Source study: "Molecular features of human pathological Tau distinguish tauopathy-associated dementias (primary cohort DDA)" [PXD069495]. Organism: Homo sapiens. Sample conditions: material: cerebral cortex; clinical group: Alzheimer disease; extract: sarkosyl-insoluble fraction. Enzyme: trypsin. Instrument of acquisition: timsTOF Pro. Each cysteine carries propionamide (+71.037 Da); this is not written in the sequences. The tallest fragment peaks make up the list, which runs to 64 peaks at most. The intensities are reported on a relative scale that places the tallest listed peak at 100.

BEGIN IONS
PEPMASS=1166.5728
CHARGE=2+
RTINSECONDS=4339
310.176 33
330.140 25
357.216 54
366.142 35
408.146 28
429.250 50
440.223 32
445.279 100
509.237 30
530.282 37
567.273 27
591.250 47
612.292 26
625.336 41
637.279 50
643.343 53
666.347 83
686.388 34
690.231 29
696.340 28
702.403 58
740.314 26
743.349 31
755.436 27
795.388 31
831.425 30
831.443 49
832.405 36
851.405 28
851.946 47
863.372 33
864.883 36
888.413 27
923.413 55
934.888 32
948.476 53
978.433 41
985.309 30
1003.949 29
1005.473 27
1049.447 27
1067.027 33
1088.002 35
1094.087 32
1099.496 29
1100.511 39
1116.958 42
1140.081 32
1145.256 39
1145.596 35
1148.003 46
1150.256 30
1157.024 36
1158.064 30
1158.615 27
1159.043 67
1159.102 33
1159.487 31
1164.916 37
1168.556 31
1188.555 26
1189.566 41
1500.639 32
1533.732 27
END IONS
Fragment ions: 445.28 is y4, 702.40 is y6 +AW, 831.44 is y7 +E, 1145.60 is y11, 643.34 is b6, 357.22 is y3-17, 625.34 is b6-18, 1158.06 is precursor-17^2
Assignment: LSQNSLASQEEGSLGEAWAQVK
ID confidence: 0.60
Lower-ranked matches: none